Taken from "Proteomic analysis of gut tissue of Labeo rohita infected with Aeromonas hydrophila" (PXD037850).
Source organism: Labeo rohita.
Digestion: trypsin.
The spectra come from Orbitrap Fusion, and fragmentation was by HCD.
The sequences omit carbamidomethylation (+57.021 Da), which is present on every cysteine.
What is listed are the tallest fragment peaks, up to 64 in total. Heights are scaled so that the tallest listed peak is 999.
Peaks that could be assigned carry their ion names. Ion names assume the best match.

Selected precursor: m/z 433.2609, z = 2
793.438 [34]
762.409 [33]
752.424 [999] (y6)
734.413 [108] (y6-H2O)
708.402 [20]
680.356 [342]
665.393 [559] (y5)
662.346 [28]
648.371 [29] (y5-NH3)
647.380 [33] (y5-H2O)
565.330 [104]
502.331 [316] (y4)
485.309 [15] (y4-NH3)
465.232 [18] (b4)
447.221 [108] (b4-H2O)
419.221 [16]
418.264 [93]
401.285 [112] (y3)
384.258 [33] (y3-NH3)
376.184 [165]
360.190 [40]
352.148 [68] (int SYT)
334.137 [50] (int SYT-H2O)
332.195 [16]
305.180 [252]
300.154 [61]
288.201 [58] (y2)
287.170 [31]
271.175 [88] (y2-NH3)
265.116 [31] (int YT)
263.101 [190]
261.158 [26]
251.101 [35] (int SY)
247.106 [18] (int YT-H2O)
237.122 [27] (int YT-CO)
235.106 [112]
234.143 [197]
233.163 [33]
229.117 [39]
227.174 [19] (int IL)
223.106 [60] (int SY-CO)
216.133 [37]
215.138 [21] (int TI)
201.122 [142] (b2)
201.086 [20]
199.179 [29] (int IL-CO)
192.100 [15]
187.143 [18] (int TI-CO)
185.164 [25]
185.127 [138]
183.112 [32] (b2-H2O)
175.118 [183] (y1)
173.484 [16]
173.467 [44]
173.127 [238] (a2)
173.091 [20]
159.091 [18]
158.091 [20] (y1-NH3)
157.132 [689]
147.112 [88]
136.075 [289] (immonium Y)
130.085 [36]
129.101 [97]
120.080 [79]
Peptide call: ISYTILR
Reliability: 0.99
Not ruled out: none close
PTMs: none; Formula: C40H68N10O11; Theoretical neutral mass: 864.5069 Da; Matched intensity: 54%; Backbone bonds with an ion: 6 of 6; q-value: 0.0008; Species: Labeo rohita; Order not fixed by the main ion series: none
Likely interfering peptide: ALDFIASK (2+, m/z 432.74): 147.112 -> y1 | 185.127 -> b2 | 234.143 -> y2 | 300.154 -> b3 | 305.180 -> y3 | 418.264 -> y4 | 565.330 -> y5 | 680.356 -> y6 | 793.438 -> y7